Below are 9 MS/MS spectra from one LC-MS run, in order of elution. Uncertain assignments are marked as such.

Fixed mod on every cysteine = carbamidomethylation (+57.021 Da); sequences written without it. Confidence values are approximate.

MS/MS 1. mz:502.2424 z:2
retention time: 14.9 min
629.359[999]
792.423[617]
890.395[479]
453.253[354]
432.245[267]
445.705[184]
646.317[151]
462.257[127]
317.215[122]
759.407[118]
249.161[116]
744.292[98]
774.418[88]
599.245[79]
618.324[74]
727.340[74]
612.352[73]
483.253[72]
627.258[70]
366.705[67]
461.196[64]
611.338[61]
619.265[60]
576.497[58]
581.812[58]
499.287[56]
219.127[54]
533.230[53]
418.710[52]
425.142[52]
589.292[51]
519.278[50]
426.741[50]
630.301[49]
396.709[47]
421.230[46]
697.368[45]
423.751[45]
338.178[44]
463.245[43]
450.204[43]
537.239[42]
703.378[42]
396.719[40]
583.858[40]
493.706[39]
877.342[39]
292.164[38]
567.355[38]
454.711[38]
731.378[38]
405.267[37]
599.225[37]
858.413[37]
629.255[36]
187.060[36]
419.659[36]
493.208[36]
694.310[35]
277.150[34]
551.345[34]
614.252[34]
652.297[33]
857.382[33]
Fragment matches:
ion	m/z
a2+	249.16
b2+	277.15
int(YK)	292.16
y3+	317.22
y7-H3PO4++	396.72
y4+	432.25
y7++	445.71
prec-H3PO4++	453.25
b5-H3PO4+	589.29
y5+	599.25
y6-H3PO4+	629.36
b6-H3PO4+	646.32
y6+	727.34
b6+	744.29
b7-H3PO4+	759.41
y7-H3PO4+	792.42
b7+	857.38
y7+	890.40
What it could be:
1) IYKS[+79.9663]DGIK: 99%
Mods: phosphorylation on S4; Backbone bonds with an ion: 7 of 7; Taxon: Homo sapiens; Measured neutral mass: 1002.470 Da; Order not shown by the fragments: none

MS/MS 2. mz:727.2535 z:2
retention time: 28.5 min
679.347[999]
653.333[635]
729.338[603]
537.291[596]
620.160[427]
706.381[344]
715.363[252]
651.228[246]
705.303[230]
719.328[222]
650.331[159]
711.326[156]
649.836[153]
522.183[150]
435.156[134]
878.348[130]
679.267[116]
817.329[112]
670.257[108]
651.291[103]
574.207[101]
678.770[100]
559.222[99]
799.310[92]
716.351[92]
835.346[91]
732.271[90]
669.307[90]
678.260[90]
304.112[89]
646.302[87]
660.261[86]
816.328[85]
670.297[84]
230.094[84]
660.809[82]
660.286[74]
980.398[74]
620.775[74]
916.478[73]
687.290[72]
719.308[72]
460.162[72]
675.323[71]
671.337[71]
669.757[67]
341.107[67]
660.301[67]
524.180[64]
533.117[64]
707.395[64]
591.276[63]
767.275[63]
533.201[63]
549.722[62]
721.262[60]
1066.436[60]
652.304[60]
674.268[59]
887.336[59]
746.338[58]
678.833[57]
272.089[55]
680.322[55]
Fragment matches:
ion	m/z
b3-H2O+	272.09
y3-H3PO4+	304.11
y4-H3PO4+	435.16
b5-H2O+	460.16
y5-H3PO4+	522.18
b6-H2O+	574.21
y5+	620.16
y6-H3PO4+	651.23
prec-H3PO4++	678.26
b7-H2O+	687.29
b7+	705.30
b8-H2O+	816.33
b8-NH3+	817.33
y8-H3PO4+	878.35
y10-H3PO4+	1066.44
What it could be:
1) DSSSTNLESMDTS[+79.9663]: 85%
2) DSSSTNLES[+79.9663]MDTS: 5%
3) DSSSTNLESMDT[+79.9663]S: 5%
The fragments leave the site open.
Mods: phosphorylation on S13; Backbone bonds with an ion: 2 of 12; Taxon: Homo sapiens; Measured neutral mass: 1452.492 Da; Order not shown by the fragments: D1-L7, S9-S13

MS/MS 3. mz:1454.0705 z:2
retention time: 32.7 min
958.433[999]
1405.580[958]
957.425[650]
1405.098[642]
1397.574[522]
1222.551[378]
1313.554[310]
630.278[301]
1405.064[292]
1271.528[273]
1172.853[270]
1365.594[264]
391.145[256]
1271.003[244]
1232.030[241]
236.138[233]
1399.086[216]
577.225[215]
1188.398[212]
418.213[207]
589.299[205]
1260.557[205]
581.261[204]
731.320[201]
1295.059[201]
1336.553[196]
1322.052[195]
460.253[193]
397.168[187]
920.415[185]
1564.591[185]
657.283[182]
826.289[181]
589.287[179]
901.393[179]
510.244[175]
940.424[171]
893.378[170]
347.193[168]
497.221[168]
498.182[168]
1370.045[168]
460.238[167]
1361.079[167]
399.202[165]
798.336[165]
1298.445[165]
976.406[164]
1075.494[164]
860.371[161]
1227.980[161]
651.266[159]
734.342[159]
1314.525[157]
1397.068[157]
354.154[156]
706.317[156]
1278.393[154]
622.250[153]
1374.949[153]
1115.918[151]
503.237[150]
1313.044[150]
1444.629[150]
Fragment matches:
ion	m/z
y3+	418.21
y5+	630.28
y6+	731.32
y7+	860.37
y8+	957.43
prec-H3PO4++	1405.10
What it could be:
1) ANTPDSDITEKTEDS[+79.9663]S[+79.9663]VPETPDNER: 15%
2) ANTPDSDITEKT[+79.9663]EDS[+79.9663]SVPETPDNER: 5%
3) ANT[+79.9663]PDSDITEKTEDS[+79.9663]SVPETPDNER: 5%
4) ANT[+79.9663]PDS[+79.9663]DITEKTEDSSVPETPDNER: 5%
The fragments leave the site open.
Measured neutral mass: 2906.126 Da

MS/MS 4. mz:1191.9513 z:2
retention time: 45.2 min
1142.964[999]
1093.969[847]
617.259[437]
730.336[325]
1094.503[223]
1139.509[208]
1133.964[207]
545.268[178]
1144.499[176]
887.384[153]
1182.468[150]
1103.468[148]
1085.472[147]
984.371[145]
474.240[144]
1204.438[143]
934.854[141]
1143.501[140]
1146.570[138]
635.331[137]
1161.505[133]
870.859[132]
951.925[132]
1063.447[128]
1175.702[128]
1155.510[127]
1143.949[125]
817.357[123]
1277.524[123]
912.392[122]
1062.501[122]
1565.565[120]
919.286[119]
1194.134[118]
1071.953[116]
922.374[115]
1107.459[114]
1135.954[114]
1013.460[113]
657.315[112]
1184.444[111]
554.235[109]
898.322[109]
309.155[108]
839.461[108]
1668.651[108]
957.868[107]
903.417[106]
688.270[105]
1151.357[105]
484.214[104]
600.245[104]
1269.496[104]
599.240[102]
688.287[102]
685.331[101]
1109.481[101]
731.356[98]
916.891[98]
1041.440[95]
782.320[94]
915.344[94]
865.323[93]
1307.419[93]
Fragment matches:
ion	m/z
b4-H2O+	484.21
b5-H2O+	599.24
b5+	617.26
b6+	730.34
y7-H3PO4+	817.36
y7-NH3+	898.32
b8-H2O+	912.39
y7+	915.34
y8-H3PO4+	984.37
b9-NH3+	1041.44
prec-H3PO4++	1142.96
b10-NH3+	1155.51
y10-H2O+	1307.42
y14-H3PO4+	1668.65
What it could be:
1) [-17.0265]-QKDFDIAEQNES[+79.9663]SDEES[+79.9663]LR: 40%
2) [-17.0265]-QKDFDIAEQNES[+79.9663]S[+79.9663]DEESLR: 20%
The fragments leave the site open.
Measured neutral mass: 2381.888 Da

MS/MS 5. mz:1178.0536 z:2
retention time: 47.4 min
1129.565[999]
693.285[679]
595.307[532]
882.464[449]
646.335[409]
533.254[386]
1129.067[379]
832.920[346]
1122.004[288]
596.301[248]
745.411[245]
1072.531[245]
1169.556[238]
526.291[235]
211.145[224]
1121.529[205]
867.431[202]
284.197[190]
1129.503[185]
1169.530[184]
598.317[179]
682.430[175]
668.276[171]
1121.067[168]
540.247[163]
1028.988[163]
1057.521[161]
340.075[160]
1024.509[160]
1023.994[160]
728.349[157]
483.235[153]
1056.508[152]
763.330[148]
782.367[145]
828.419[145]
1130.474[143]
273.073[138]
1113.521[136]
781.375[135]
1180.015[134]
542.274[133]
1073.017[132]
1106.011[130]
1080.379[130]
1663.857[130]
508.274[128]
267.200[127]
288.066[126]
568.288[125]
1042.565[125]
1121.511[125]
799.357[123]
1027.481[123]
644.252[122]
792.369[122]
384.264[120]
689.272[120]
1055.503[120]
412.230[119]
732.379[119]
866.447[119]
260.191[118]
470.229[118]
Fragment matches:
ion	m/z
b2+	211.15
b5-H2O+	508.27
b5+	526.29
y4+	533.25
b6-H3PO4+	595.31
y5+	646.34
b6+	693.29
y6+	745.41
y15-H3PO4++	866.45
y7+	882.46
y18-H3PO4++	1023.99
y19-H3PO4++	1072.53
y19++	1121.51
y19++ 13C	1122.00
prec-H3PO4++	1129.07
prec-H3PO4++ 13C	1129.57
prec-NH3++	1169.56
What it could be:
1) LPISDS[+79.9663]PPDTQEIHVIEQEK: 85%
Mods: phosphorylation on S6; Backbone bonds with an ion: 8 of 19; Taxon: Homo sapiens; Measured neutral mass: 2354.093 Da; Order not shown by the fragments: I3-D5, P7-I13, E17-K20

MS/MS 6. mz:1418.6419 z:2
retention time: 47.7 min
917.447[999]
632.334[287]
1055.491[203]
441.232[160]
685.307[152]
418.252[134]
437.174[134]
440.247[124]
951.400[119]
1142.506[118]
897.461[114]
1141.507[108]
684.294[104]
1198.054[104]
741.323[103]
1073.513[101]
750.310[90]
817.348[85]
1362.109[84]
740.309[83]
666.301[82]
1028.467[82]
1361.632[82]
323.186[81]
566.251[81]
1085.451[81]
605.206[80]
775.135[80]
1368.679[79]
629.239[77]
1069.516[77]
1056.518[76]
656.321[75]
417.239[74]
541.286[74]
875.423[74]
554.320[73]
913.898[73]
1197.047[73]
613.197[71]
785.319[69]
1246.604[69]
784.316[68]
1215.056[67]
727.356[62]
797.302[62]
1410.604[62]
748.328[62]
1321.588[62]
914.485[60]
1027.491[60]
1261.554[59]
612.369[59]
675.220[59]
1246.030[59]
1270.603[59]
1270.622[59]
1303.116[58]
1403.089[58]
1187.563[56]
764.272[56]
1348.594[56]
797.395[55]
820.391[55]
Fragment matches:
ion	m/z
y3+	417.24
int(QLPT)	440.25
int(PTLE)	441.23
y5+	632.33
y13++	741.32
y7+	820.39
b8+	897.46
y8+	917.45
b10+	1069.52
y10-H3PO4+	1073.51
y23-NH3++	1246.03
What it could be:
1) SQLPTLEQDGGTQNPVSS[+79.9663]PGMSQELR: 75%
2) SQLPTLEQDGGTQNPVS[+79.9663]SPGMSQELR: 10%
The fragments leave the site open.
Taxon: Homo sapiens; Measured neutral mass: 2835.269 Da

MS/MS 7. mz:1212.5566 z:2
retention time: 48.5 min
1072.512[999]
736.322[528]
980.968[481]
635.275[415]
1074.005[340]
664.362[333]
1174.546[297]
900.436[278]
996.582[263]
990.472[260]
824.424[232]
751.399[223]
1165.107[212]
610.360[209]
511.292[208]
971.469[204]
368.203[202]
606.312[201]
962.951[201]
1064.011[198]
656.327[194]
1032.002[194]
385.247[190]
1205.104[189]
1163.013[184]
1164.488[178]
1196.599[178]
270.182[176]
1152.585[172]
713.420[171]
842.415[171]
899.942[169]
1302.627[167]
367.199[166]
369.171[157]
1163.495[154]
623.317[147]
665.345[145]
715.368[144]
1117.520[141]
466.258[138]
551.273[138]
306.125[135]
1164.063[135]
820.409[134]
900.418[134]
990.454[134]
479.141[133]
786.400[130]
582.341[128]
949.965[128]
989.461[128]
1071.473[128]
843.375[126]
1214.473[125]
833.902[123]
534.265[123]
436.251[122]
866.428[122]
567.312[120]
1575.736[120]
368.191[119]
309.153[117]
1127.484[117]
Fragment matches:
ion	m/z
b4-H3PO4+	367.20
int(PSPS)	369.17
b6-H3PO4+	551.27
y5+	635.28
b7-H3PO4+	664.36
y6+	736.32
b8-H3PO4+	751.40
y9-H2O+	971.47
y9+	989.46
y21-NH3++	1064.01
y21++	1072.51
y10+	1117.52
b12-H3PO4+	1152.59
y11+	1174.55
y15+	1575.74
What it could be:
1) S[+79.9663]LPSPSLSSSVQGQGPVTMEAER: 75%
2) SLPSPSLS[+79.9663]SSVQGQGPVTMEAER: 10%
3) SLPS[+79.9663]PSLSSSVQGQGPVTMEAER: 5%
4) SLPSPS[+79.9663]LSSSVQGQGPVTMEAER: 5%
The fragments leave the site open.
Taxon: Homo sapiens; Measured neutral mass: 2423.099 Da

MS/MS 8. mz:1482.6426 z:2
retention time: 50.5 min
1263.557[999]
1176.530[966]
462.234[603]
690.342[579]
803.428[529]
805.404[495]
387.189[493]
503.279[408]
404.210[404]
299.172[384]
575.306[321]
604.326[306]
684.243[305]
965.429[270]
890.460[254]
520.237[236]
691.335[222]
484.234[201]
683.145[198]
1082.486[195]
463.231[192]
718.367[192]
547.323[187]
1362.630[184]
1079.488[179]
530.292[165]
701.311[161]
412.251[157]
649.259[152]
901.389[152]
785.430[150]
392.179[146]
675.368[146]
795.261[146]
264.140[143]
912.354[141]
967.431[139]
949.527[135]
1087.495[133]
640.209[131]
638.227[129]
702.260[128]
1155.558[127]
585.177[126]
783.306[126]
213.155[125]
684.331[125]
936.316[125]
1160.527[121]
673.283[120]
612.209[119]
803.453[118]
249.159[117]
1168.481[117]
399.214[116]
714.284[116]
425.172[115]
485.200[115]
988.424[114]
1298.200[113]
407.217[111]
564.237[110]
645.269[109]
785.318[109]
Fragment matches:
ion	m/z
b3+	299.17
y3-NH3+	387.19
int(YID)	392.18
y3+	404.21
b4+	462.23
y4+	503.28
int(QYID)	520.24
y5+	604.33
b6+	690.34
y6+	718.37
b7-H2O+	785.43
b7+	803.43
y7+	805.40
b8+	890.46
y8+	965.43
y9+	1079.49
y10+	1176.53
y11+	1263.56
y12+	1362.63
What it could be:
1) GIQYIDLSS[+79.9663]DSEDVVSPNCSNTVQEK: 50%
2) GIQYIDLSSDS[+79.9663]EDVVSPNCSNTVQEK: 45%
The fragments leave the site open.
Taxon: Homo sapiens; Measured neutral mass: 2963.271 Da

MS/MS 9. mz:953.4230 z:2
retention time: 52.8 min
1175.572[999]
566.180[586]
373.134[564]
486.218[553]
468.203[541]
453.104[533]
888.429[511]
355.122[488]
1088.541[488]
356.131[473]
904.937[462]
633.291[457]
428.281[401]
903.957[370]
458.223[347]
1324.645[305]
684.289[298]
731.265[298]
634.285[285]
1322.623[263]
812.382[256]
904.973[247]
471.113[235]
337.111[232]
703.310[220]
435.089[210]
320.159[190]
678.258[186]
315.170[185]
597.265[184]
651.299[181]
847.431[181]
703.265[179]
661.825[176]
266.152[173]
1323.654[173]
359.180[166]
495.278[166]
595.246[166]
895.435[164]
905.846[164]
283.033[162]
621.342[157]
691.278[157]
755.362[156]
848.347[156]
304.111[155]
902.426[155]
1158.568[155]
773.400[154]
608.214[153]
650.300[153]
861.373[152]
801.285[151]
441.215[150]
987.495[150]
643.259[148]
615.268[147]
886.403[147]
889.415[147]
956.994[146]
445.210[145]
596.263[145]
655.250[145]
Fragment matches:
ion	m/z
b2+	283.03
int(DST)	304.11
b4-H3PO4+	373.13
y4+	428.28
b4-H2O+	453.10
b4+	471.11
b5-H3PO4+	486.22
b5-H2O+	566.18
b6-H3PO4+	633.29
y12++	661.83
a6+	703.27
b6+	731.27
y7+	773.40
y8+	888.43
y9+	987.50
y10+	1088.54
y11+	1175.57
y12+	1322.62
What it could be:
1) S[+79.9663]DSTLFSTVDTDEIPAK: 65%
2) SDS[+79.9663]TLFSTVDTDEIPAK: 25%
3) SDST[+79.9663]LFSTVDTDEIPAK: 5%
The fragments leave the site open.
Taxon: Homo sapiens; Measured neutral mass: 1904.831 Da

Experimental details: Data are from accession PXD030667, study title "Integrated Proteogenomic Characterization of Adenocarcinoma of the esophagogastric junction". The sample material stems from Homo sapiens. Proteogenomic study of adenocarcinoma of the esophagogastric junction (AEG), profiling the proteome and phosphoproteome of tumor tissues and paired normal adjacent tissues from 103 untreated patients. Tumor versus normal differences and proteomic subtypes of tumors were examined. Enzyme: trypsin. The instrument was autoflex.